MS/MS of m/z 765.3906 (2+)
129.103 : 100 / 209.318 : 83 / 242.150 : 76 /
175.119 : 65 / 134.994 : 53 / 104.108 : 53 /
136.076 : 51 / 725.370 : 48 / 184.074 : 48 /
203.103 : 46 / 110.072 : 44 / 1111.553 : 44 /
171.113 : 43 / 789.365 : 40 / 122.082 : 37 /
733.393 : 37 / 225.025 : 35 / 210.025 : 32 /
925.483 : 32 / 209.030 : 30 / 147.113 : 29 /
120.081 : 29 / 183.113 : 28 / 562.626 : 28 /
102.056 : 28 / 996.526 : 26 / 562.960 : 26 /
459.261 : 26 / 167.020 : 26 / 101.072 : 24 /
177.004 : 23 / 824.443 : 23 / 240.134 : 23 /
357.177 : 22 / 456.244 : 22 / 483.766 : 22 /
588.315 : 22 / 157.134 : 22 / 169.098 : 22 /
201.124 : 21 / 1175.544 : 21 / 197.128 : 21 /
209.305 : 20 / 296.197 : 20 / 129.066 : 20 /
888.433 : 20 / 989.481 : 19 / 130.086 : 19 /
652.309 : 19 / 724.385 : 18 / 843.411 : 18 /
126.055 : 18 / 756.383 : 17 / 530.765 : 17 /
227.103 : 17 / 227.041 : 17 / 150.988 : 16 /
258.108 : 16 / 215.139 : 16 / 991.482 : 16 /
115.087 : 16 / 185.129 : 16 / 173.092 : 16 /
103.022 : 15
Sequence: LGALDATVHTSM[Oxidation]AAR, probability 99%
PTMs: oxidation on M12 | Elemental formula: C63H108N20O22S | Calculated mass: 1528.7668 Da | Mass error: -0.1 ppm | Cleavages seen: 9 of 14 | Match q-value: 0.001 | Order taken from the database: L1-G2, T10-A14
Identified fragments:
129.103 : 100 = ? / 209.318 : 83 = ? / 242.150 : 76 = b3 /
175.119 : 65 = y1 / 134.994 : 53 = ? / 104.108 : 53 = ? /
136.076 : 51 = ? / 725.370 : 48 = y7-CH4SO / 184.074 : 48 = ? /
203.103 : 46 = ? / 110.072 : 44 = immonium H / 1111.553 : 44 = y11-CH4SO /
171.113 : 43 = b2 / 789.365 : 40 = y7 / 122.082 : 37 = ? /
733.393 : 37 = precursor-CH4SO++ / 225.025 : 35 = ? / 210.025 : 32 = ? /
925.483 : 32 = y9-CH4SO / 209.030 : 30 = ? / 147.113 : 29 = ? /
120.081 : 29 = ? / 183.113 : 28 = ? / 562.626 : 28 = ? /
102.056 : 28 = ? / 996.526 : 26 = y10-CH4SO / 562.960 : 26 = ? /
459.261 : 26 = ? / 167.020 : 26 = ? / 101.072 : 24 = ? /
177.004 : 23 = ? / 824.443 : 23 = y8-CH4SO / 240.134 : 23 = ? /
357.177 : 22 = ? / 456.244 : 22 = ? / 483.766 : 22 = ? /
588.315 : 22 = ? / 157.134 : 22 = ? / 169.098 : 22 = ? /
201.124 : 21 = ? / 1175.544 : 21 = y11 / 197.128 : 21 = ? /
209.305 : 20 = ? / 296.197 : 20 = ? / 129.066 : 20 = ? /
888.433 : 20 = y8 / 989.481 : 19 = y9 / 130.086 : 19 = ? /
652.309 : 19 = y6 / 724.385 : 18 = ? / 843.411 : 18 = ? /
126.055 : 18 = ? / 756.383 : 17 = precursor-H2O++ / 530.765 : 17 = y10++ /
227.103 : 17 = ? / 227.041 : 17 = ? / 150.988 : 16 = ? /
258.108 : 16 = ? / 215.139 : 16 = ? / 991.482 : 16 = ? /
115.087 : 16 = ? / 185.129 : 16 = ? / 173.092 : 16 = ? /
103.022 : 15 = ?

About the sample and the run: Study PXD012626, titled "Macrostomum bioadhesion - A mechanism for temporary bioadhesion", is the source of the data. The origin of the sample is Macrostomum lignano. Digestion was done with trypsin. Setup: Q Exactive, HCD.